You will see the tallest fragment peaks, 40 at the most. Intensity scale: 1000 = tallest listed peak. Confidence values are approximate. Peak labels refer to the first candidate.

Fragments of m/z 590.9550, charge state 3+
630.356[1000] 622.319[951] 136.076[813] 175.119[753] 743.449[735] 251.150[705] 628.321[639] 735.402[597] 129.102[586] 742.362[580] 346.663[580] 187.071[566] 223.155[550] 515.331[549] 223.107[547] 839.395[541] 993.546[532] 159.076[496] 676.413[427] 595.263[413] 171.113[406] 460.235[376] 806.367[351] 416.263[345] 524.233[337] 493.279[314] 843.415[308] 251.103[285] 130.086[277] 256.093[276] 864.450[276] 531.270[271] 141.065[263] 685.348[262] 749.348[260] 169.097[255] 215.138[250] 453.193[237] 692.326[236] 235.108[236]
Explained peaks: y1 +R at 175.119, y3 +MM[+15.9949] at 453.193, y4 +A at 524.233, y5 +A at 595.263, y6 +P at 692.326, y6²⁺ at 346.663, y7 +G at 749.348, y8 +G at 806.367, b2 +HI at 251.150, b4 +LE at 493.279, b5 +E at 622.319, b6 +I at 735.402, b7 +E at 864.450, y4-CH4SO at 460.235, y6-CH4SO at 628.321, y7-CH4SO at 685.348, y8-CH4SO at 742.362, y9-CH4SO at 843.415, b10-H2O²⁺ at 531.270, a2 at 223.155
Ranked matches: {"HILEEIETGGPAAMM[+15.9949]R": "weak, 55%", "HILEEIETGGPAAM[+15.9949]MR": "weak, 45%"}
The site of the modification is ambiguous.
Observed mass: 1769.843 Da

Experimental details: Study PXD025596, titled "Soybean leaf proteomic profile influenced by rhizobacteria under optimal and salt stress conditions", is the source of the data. Source organism: Glycine max. The sample: material: leaf; setting: growth chamber, vermiculite; time: 28 days after planting. Protein cleavage by trypsin. Spectra were acquired on Q Exactive HF.